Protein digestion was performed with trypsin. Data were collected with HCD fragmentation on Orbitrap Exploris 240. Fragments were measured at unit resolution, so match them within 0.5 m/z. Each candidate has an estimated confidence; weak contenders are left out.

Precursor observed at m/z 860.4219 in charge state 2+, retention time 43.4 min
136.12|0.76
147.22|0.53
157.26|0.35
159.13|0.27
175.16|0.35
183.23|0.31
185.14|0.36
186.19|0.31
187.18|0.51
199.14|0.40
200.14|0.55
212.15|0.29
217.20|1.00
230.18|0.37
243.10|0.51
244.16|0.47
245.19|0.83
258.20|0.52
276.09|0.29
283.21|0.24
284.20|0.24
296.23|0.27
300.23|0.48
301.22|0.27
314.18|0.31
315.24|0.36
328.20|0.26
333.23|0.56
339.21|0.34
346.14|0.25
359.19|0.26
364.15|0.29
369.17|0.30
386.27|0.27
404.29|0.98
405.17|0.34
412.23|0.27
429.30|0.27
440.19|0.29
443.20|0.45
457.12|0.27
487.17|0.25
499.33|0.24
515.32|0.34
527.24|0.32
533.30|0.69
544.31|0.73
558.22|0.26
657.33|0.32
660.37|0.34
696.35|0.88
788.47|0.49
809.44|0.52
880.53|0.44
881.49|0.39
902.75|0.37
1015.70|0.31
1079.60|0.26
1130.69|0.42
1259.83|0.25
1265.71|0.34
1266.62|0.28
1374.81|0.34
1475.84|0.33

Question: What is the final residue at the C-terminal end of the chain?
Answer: Arginine, written R.

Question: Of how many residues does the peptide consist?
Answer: Length: 16 residues.

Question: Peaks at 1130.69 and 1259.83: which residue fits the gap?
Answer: The gap comes to 129.14. The residue that fits is glutamate (E), residue mass 129.04.

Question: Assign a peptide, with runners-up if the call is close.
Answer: FPTDEDLNGAAVALMR [0.99]

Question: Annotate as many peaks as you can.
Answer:
y_1 175.16
y_6 660.37
y_8 788.47
y_9 902.75
y_10 1015.70
y_11 1130.69
y_12 1259.83
y_13 1374.81
y_14 1475.84
b_2 245.19
b_3 346.14
y_1-18 157.26
b_3-18 328.20
b_4-18 443.20
a_2 217.20

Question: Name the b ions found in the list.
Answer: b2 and b3.

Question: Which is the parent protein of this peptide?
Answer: procollagen-proline 4-dioxygenase (LOC408862, A0A7M7M0K9), residues 237 to 252.